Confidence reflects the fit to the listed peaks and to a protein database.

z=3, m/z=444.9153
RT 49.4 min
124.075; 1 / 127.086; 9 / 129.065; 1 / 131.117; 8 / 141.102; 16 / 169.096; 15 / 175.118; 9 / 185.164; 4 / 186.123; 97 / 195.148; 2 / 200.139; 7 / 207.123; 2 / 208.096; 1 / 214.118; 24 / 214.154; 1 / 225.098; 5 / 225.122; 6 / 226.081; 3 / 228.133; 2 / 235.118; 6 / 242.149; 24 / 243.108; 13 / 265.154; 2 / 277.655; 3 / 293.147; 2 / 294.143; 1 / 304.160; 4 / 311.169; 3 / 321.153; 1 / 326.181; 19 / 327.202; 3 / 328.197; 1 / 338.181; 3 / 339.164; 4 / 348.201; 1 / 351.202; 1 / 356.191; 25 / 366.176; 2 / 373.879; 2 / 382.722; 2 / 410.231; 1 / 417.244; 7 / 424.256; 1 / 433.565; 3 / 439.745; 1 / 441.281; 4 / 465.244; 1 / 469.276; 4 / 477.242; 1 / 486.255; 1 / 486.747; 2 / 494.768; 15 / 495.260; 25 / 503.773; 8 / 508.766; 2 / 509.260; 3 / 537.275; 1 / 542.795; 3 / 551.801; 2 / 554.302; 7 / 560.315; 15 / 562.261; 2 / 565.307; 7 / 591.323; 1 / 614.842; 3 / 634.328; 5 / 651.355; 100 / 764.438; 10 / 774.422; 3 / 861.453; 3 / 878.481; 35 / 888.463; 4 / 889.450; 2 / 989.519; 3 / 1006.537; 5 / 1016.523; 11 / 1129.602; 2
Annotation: y1 +R = 175.118, y2 +E = 304.160, y3 +L = 417.244, y4 +H = 554.302, y4++ = 277.655, y5 +P = 651.355, y5++ = 326.181, y6 +I = 764.438, y6++ = 382.722, y7 +N = 878.481, y7++ = 439.745, y8 +Q = 1006.537, y8++ = 503.773, y9++ +I = 560.315, y9+++ = 373.879, b2 +NV = 214.118, b3 +I = 327.202, y4-NH3 = 537.275, y5-NH3 = 634.328, y7-NH3 = 861.453, y8-NH3 = 989.519, y8-H2O++ = 494.768, y8-NH3++ = 495.260, y9-NH3++ = 551.801, a2 = 186.123, NI-CO internal = 200.139, PH-CO internal = 207.123, IQ-CO internal = 214.154, NI internal = 228.133, PH internal = 235.118, IQ internal = 242.149, QN internal = 243.108, IPH internal = 348.201, IQN internal = 356.191, IQNI internal = 469.276, PHLE internal = 477.242
Candidates:
#1 NVIQNIPHLER (confidence 99%)
Modified residues: none; Chemical formula: C58H97N19O17; Theoretical neutral mass: 1331.7310 Da; Matched intensity: 77%; Backbone bonds with an ion: 9 of 10; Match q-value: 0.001; Source protein: NADH-quinone oxidoreductase subunit D (nuoD, A0A060HPD0); Location: 75-85; Residues the ladder does not order: N1-V2

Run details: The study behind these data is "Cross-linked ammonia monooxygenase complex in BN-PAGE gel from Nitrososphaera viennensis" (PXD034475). Sample organism: Nitrososphaera viennensis EN76. Cleavage enzyme: trypsin. Recorded with HCD fragmentation (instrument: Q Exactive HF).